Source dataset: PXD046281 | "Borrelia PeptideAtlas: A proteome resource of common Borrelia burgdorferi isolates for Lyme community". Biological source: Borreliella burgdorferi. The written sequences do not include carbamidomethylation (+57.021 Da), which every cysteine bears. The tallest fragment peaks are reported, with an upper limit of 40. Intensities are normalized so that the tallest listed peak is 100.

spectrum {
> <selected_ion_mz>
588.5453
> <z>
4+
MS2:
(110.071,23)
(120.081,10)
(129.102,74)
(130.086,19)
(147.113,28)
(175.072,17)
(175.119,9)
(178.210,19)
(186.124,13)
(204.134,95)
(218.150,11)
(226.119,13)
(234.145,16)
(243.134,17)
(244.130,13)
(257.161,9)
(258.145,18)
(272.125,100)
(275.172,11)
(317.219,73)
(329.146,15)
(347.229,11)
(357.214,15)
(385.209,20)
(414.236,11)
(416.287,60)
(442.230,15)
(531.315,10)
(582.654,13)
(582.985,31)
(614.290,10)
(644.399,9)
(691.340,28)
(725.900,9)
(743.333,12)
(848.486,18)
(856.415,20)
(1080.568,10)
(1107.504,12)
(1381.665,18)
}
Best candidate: no confident match